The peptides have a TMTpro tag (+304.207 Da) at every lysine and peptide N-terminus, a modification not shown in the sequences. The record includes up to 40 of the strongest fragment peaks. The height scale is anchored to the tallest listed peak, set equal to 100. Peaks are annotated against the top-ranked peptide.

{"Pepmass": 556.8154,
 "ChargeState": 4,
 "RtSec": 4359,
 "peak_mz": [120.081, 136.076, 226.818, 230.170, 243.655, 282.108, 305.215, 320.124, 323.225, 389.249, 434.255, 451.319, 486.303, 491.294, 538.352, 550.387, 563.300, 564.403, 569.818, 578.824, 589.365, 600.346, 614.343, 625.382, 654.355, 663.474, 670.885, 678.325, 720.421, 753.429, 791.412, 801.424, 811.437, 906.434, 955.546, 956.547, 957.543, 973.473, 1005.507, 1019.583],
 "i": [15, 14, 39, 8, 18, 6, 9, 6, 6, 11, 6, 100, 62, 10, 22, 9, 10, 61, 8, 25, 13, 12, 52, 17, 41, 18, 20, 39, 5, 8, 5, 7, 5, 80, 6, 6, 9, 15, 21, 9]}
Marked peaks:
* 389.249 = y3 +LTR
* 486.303 = y4 +P
* 243.655 = y4^2+
* 720.421 = b5
* 1019.583 = b7 +WL
* 578.824 = b8^2+ +H
* 614.343 = b9^2+ +A
* 670.885 = b10^2+ +I
* 569.818 = b8-H2O^2+
* 811.437 = b13-H2O^2+
* 305.215 = intact tag
Assignment: TGSGIWLHAIPDSVPLTR (90%)
Modifications: only the fixed ones; Formula: C95[13C]7H163N25[15N]2O28; Precursor mass error: -0.5 ppm; Share of listed intensity explained: 27%; Cleavages seen: 7 of 17; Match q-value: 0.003; Protein: Uncharacterized conserved (Bd1075, Q6MNZ7); Neutral mass: 2223.232 Da

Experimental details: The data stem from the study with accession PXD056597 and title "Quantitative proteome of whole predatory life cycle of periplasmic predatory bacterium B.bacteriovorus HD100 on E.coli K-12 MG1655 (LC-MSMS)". Organism(s): Bdellovibrio bacteriovorus HD100. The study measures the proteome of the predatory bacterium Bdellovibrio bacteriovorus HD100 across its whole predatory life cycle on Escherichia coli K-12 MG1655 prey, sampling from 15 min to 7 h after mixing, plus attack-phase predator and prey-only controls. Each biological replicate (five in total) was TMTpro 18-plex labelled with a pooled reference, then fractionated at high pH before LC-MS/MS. Protease: trypsin. The mass spectrometer was Orbitrap Fusion Lumos.